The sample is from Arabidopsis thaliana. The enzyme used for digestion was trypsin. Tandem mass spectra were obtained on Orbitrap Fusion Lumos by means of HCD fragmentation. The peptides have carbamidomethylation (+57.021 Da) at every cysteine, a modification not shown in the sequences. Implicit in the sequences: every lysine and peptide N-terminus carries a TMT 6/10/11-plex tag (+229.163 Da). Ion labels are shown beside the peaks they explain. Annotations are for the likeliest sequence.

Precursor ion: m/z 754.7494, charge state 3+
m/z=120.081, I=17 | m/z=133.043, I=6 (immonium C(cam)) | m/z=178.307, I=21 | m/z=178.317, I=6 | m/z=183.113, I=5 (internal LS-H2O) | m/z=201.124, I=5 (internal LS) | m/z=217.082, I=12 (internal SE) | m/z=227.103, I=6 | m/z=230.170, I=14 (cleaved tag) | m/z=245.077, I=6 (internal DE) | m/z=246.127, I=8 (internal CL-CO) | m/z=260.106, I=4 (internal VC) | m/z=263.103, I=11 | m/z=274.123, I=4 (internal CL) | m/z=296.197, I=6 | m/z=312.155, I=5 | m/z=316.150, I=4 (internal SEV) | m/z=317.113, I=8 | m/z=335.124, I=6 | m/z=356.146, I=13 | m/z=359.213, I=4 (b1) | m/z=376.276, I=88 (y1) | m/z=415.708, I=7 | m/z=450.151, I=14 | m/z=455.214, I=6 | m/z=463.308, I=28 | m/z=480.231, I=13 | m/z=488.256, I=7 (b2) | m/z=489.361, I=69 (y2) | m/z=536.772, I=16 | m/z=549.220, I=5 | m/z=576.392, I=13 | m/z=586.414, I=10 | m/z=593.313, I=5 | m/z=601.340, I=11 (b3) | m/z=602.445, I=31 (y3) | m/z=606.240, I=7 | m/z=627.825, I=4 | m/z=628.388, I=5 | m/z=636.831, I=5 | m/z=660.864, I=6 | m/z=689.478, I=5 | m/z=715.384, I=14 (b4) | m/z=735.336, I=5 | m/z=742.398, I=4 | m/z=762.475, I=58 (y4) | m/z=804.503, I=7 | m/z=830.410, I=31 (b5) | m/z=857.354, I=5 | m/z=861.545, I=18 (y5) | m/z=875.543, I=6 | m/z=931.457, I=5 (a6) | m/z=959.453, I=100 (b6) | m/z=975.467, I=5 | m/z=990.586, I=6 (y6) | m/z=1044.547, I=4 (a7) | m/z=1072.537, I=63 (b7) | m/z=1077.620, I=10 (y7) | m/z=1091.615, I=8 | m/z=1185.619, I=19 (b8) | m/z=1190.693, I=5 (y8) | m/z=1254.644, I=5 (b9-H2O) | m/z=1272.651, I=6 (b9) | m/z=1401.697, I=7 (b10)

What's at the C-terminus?
Residue: lysine (K).

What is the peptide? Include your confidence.
EELNDELLSEVCLIK
How sure: 99%

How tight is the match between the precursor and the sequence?
Calc. m/z 754.7483, error +1.5 ppm.